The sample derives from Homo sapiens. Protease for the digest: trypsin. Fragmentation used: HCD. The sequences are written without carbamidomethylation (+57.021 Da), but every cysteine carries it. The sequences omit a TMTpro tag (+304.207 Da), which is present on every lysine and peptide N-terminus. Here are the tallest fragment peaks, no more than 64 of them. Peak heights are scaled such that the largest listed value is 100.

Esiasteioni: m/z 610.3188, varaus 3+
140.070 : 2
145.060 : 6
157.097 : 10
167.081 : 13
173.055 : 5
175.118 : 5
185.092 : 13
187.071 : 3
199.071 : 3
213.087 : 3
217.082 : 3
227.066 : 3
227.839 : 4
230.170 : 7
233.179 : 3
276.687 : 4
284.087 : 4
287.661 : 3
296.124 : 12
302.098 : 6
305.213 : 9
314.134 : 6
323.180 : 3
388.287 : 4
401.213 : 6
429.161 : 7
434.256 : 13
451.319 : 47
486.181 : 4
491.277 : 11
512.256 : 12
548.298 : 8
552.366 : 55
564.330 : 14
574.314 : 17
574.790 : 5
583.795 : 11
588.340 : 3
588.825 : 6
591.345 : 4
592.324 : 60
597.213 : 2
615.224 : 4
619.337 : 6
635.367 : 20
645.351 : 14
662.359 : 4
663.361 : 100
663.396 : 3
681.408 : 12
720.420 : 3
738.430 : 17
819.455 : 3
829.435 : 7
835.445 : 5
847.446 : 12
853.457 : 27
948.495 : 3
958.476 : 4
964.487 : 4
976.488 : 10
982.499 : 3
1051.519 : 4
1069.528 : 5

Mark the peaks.
- 451.319: y1 +K
- 552.366: y2 +T
- 276.687: y2^2+
- 681.408: y3 +E
- 738.430: y4 +G
- 853.457: y5 +N[Deamidated]
- 982.499: y6 +E
- 1069.528: y7 +S
- 583.795: y8^2+ +P
- 434.256: b1 +E
- 491.277: b2 +G
- 592.324: b3 +T
- 663.361: b4 +A
- 847.446: b6 +PS
- 976.488: b7 +E
- 663.396: y3-H2O
- 720.420: y4-H2O
- 835.445: y5-H2O
- 964.487: y6-H2O
- 1051.519: y7-H2O
- 574.790: y8-H2O^2+
- 574.314: b3-H2O
- 645.351: b4-H2O
- 829.435: b6-H2O
- 958.476: b7-H2O
- 564.330: a3
- 635.367: a4
- 819.455: a6
- 948.495: a7
- 145.060: internal-N[Deamidated]G-CO
- 157.097: internal-PS-CO
- 167.081: internal-PS-H2O
- 173.055: internal-N[Deamidated]G
- 185.092: internal-PS
- 187.071: internal-GE
- 199.071: internal-SE-H2O
- 217.082: internal-SE
- 284.087: internal-EN[Deamidated]G-H2O
- 296.124: internal-PSE-H2O
- 302.098: internal-EN[Deamidated]G
- 314.134: internal-PSE
- 429.161: internal-PSEN[Deamidated]
- 486.181: internal-PSEN[Deamidated]G
- 615.224: internal-PSEN[Deamidated]GE
- 305.213: cleaved tag

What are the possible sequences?
- EGTAPSEN[Deamidated]GETK	0.99

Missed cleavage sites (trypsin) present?
There are none.

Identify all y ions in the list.
y1, y2, y3, y4, y5, y6, y7 and y8.

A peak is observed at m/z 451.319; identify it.
m/z 451.319: y1, the last residue (K), charge 1+.